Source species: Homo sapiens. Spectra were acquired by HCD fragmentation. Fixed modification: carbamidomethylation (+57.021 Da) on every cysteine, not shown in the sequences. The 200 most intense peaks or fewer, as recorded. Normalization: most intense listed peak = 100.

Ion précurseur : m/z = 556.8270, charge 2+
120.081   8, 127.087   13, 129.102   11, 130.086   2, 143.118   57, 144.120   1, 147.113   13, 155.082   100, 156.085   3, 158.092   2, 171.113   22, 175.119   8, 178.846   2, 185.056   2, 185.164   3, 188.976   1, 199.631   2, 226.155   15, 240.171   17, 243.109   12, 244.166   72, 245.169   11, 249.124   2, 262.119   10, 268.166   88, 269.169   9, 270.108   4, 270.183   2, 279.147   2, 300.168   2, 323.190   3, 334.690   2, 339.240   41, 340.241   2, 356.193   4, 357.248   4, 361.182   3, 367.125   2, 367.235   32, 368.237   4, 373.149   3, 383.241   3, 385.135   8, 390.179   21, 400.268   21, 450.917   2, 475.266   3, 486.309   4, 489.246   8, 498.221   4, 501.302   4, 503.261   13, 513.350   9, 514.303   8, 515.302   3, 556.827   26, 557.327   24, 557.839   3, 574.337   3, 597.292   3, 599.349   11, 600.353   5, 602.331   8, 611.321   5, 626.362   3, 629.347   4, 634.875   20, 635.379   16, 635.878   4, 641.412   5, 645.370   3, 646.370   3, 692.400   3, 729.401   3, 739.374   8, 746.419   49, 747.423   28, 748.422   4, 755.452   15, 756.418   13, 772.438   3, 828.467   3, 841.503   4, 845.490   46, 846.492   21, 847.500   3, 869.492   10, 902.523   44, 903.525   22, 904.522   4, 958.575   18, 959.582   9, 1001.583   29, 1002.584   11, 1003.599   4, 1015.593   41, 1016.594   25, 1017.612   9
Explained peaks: 147.113 [y1 +K], 244.166 [y2 +P], 357.248 [y3 +L], 599.349 [y5 +NQ], 746.419 [y6 +F], 845.490 [y7 +V], 958.575 [y8 +L], 1015.593 [y9 +G], 155.082 [b2 +PG], 268.166 [b3 +L], 367.235 [b4 +V], 514.303 [b5 +F], 869.492 [b8 +NQL], 129.102 [y1-H2O], 130.086 [y1-NH3], 226.155 [y2-H2O], 339.240 [y3-H2O], 828.467 [y7-NH3], 611.321 [b6-NH3], 739.374 [b7-NH3], 127.087 [a2], 240.171 [a3], 486.309 [a5], 556.827 [prec^2], 143.118 [internal GL-CO], 171.113 [internal GL], 243.109 [internal NQ], 262.119 [internal FN], 270.183 [internal GLV], 356.193 [internal NQL], 390.179 [internal FNQ], 489.246 [internal VFNQ], 503.261 [internal FNQL], 120.081 [Imm-F], 144.120 [internal GL-CO+i], 156.085 [b2+i], 245.169 [y2+i], 269.169 [b3+i], 340.241 [y3-H2O+i], 368.237 [b4+i], 515.302 [b5+i], 557.327 [prec^2+i], 600.353 [y5+i], 747.423 [y6+i], 748.422 [y6+2i], 846.492 [y7+i], 847.500 [y7+2i], 959.582 [y8+i], 1016.594 [y9+i]
Best match: PGLVFNQLPK
Match confidence: 99%
Competing matches: nothing close
Calculated monoisotopic mass: 1111.6390 Da; Precursor mass error: +0.4 ppm; Matched intensity: 74%; Organism: Homo sapiens; Neutral mass: 1111.639 Da